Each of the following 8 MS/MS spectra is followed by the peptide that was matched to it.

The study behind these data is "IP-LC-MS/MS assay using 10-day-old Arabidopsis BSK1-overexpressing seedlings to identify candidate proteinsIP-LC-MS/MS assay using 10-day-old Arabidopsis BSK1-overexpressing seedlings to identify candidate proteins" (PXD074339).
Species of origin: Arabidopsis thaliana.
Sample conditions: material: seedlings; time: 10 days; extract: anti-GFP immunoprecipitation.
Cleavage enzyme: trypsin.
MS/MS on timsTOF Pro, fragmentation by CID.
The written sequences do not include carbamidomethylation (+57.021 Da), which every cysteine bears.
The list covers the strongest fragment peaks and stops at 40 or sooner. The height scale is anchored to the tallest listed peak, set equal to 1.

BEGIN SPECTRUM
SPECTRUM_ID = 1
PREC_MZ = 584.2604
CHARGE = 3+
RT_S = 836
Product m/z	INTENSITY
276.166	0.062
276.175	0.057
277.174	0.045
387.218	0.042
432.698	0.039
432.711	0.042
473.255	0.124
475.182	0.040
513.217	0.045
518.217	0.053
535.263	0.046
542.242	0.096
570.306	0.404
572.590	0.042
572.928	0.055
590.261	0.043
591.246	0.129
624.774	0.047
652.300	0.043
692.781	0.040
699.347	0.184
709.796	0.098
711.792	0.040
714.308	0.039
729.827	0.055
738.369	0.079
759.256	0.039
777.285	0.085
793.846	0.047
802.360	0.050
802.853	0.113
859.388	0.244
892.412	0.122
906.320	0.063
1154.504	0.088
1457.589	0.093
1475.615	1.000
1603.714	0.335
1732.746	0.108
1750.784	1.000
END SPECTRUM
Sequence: FKGDGYSHCEPSGPGR - very strong, 99%
Modified residues: only the fixed ones | Molecular formula: C74H107N23O25S | Mass error: +3.7 ppm | Cleavages seen: 9 of 15 | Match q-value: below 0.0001 | Residues the ladder does not order: D4-Y6, S7-H8, S12-G13, P14-R16
Identified fragments:
m/z 473.255: y5
m/z 570.306: y6
m/z 699.347: y7
m/z 859.388: y8
m/z 542.242: y10^2+
m/z 709.796: y13^2+
m/z 1475.615: y14
m/z 1603.714: y15
m/z 802.360: y15^2+
m/z 276.175: b2
m/z 892.412: b8
m/z 591.246: b10^2+
m/z 711.792: b13^2+
m/z 1457.589: y14-H2O
m/z 793.846: y15-NH3^2+
m/z 518.217: b9-NH3^2+
m/z 1750.784: prec

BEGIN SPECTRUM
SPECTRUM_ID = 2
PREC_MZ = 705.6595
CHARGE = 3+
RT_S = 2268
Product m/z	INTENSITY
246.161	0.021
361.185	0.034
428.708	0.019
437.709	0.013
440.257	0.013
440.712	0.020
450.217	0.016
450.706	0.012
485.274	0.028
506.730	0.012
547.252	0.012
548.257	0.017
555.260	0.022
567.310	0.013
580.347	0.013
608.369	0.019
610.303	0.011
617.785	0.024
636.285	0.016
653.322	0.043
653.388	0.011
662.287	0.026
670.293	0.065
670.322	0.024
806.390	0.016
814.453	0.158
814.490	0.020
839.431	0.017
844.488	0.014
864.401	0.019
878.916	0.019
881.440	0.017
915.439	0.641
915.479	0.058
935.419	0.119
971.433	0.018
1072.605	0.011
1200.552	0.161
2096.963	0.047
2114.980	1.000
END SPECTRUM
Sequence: RDYAFVEFGDPRDADDAR - strong, 90%
Modified residues: none | Molecular formula: C91H131N27O32 | Mass error: +5.3 ppm | Cleavages seen: 7 of 17 | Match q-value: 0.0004 | Residues the ladder does not order: R1-F5, V6-E7, F8-D10, P11-R12, A14-D15, A17-R18
Identified fragments:
m/z 246.161: y2
m/z 361.185: y3
m/z 547.252: y5
m/z 662.287: y6
m/z 915.439: y8
m/z 617.785: y11^2+
m/z 653.322: b5
m/z 881.440: b7
m/z 1200.552: b10
m/z 935.419: b16^2+
m/z 506.730: y9-H2O^2+
m/z 971.433: y17-NH3^2+
m/z 636.285: b5-NH3
m/z 864.401: b7-NH3
m/z 2114.980: prec
m/z 555.260: internal PRDAD
m/z 670.293: internal PRDADD

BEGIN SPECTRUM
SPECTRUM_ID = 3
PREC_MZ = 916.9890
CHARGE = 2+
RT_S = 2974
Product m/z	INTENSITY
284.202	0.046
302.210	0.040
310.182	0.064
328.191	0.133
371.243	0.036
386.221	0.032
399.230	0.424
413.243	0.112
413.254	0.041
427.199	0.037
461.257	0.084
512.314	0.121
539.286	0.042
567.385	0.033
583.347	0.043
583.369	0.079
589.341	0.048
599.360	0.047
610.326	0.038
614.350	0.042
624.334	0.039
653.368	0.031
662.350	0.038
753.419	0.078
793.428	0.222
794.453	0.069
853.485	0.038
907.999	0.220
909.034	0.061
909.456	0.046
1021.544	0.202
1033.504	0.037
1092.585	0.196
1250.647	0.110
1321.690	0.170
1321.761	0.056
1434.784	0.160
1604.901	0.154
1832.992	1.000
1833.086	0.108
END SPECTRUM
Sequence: EVVAIASAALDGFKNEAK - strong, 90%
Modified residues: none | Molecular formula: C81H133N21O27 | Mass error: -2.5 ppm | Cleavages seen: 9 of 17 | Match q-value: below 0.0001 | Residues the ladder does not order: E1-V2, S7-A8, L10-D11, G12-F13, K14-K18
Identified fragments:
m/z 589.341: y5
m/z 793.428: y7
m/z 1021.544: y9
m/z 1092.585: y10
m/z 1250.647: y12
m/z 1321.690: y13
m/z 1434.784: y14
m/z 753.419: y15^2+
m/z 1604.901: y16
m/z 328.191: b3
m/z 399.230: b4
m/z 512.314: b5
m/z 583.347: b6
m/z 310.182: b3-H2O
m/z 794.453: b9-H2O
m/z 907.999: prec-H2O^2+
m/z 1832.992: prec
m/z 284.202: internal VAI

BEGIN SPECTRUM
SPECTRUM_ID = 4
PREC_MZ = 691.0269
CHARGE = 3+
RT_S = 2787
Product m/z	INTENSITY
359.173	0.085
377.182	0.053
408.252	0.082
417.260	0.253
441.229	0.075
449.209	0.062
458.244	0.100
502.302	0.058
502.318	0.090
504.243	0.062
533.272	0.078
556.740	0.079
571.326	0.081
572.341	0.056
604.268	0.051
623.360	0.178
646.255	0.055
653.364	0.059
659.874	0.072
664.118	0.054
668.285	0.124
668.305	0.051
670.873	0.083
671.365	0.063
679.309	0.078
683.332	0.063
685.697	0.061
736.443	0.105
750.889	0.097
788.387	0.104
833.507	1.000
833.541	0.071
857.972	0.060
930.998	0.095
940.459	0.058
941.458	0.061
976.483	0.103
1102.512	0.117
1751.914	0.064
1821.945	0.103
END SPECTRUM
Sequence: NPFVICGSTYVPIYKGQK - strong, 90%
Modified residues: only the fixed ones | Molecular formula: C96H147N23O26S | Mass error: -0.9 ppm | Cleavages seen: 9 of 17 | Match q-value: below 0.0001 | Residues the ladder does not order: N1-F3, S8-T9, Y10-V11, Y14-K18
Identified fragments:
m/z 623.360: y5
m/z 736.443: y6
m/z 833.507: y7
m/z 417.260: y7^2+
m/z 670.873: y12^2+
m/z 750.889: y13^2+
m/z 359.173: b3
m/z 458.244: b4
m/z 571.326: b5
m/z 788.387: b7
m/z 976.483: b9

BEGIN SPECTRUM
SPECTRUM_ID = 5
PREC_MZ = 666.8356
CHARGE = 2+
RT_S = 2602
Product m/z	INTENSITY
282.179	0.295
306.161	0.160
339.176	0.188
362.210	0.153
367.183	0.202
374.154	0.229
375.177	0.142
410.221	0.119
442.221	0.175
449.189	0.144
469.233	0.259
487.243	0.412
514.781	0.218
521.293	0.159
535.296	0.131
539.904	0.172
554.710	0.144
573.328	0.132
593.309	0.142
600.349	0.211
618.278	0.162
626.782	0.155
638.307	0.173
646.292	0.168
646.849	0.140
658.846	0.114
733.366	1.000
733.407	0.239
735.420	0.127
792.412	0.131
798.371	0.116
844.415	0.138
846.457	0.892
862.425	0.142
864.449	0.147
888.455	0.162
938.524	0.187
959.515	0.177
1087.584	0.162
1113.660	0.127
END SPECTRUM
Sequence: GGMQILPDTLCK - strong, 90%
Modified residues: only the fixed ones | Molecular formula: C56H97N15O18S2 | Mass error: -0.8 ppm | Cleavages seen: 4 of 11 | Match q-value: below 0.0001 | Residues the ladder does not order: G1-M3, P7-K12
Identified fragments:
m/z 733.366: y6
m/z 367.183: y6^2+
m/z 846.457: y7
m/z 959.515: y8
m/z 1087.584: y9
m/z 374.154: b4
m/z 487.243: b5
m/z 535.296: y9-H2O^2+
m/z 469.233: b5-H2O

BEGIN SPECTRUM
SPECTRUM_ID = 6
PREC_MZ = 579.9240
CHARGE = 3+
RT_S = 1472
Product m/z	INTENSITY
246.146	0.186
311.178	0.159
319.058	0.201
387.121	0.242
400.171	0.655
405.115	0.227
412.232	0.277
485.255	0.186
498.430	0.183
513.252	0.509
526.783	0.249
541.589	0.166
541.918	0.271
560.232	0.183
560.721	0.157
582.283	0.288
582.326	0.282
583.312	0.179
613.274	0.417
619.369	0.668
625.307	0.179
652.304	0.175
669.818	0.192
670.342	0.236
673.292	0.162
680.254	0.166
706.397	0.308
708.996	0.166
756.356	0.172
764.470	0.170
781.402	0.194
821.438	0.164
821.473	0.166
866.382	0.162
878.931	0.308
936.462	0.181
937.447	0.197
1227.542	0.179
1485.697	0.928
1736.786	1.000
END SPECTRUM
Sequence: DHFLCEDDSCLAKK - strong, 90%
Modified residues: only the fixed ones | Molecular formula: C72H112N20O26S2 | Mass error: +0.2 ppm | Cleavages seen: 9 of 13 | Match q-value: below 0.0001 | Residues the ladder does not order: C10-K14
Identified fragments:
m/z 619.369: y5
m/z 706.397: y6
m/z 821.438: y7
m/z 936.462: y8
m/z 613.274: y10^2+
m/z 669.818: y11^2+
m/z 1485.697: y12
m/z 541.589: y13^3+
m/z 400.171: b3
m/z 513.252: b4
m/z 673.292: b5
m/z 405.115: internal CED
m/z 541.918: y13^3+ isotope

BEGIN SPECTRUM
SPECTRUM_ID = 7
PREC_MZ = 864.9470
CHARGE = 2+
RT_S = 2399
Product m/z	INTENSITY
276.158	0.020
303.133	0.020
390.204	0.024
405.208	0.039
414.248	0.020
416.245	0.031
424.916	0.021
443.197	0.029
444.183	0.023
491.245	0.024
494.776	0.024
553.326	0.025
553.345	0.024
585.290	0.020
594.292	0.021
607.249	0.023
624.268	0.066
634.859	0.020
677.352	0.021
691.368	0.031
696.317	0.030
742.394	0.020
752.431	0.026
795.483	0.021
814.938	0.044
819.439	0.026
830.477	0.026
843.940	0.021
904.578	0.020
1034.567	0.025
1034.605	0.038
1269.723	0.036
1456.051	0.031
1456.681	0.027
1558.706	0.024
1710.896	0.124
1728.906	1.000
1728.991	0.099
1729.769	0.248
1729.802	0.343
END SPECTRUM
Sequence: TGSSQYAIQKFIEEK - strong, 90%
Modified residues: none | Molecular formula: C77H121N19O26 | Mass error: +3.7 ppm | Cleavages seen: 6 of 14 | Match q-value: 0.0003 | Residues the ladder does not order: T1-S3, S4-Q5, I8-I12, E14-K15
Identified fragments:
m/z 276.158: y2
m/z 405.208: y3
m/z 1034.605: y8
m/z 553.326: y9^2+
m/z 634.859: y10^2+
m/z 742.394: y12^2+
m/z 624.268: b6
m/z 443.197: b5-H2O
m/z 444.183: b5-NH3
m/z 607.249: b6-NH3
m/z 1728.906: prec

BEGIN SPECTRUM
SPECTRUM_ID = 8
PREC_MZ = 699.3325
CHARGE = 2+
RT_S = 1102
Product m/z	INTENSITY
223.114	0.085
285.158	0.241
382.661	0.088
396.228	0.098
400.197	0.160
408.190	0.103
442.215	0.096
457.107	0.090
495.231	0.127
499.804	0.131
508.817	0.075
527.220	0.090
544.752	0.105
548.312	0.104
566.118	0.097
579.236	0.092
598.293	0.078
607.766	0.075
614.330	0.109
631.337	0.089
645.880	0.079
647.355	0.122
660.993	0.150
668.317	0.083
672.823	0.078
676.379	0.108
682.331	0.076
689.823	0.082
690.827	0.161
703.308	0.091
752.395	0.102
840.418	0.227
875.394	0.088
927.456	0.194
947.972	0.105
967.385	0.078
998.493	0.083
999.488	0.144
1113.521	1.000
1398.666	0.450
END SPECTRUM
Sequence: NAVDASYEQATTK - strong, 90%
Modified residues: none | Molecular formula: C58H92N16O24 | Mass error: +2.4 ppm | Cleavages seen: 5 of 12 | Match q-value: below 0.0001 | Residues the ladder does not order: N1-V3, Y7-E8, Q9-K13
Identified fragments:
m/z 548.312: y5
m/z 840.418: y7
m/z 927.456: y8
m/z 998.493: y9
m/z 1113.521: y10
m/z 285.158: b3
m/z 703.308: b7-H2O
m/z 690.827: prec-NH3^2+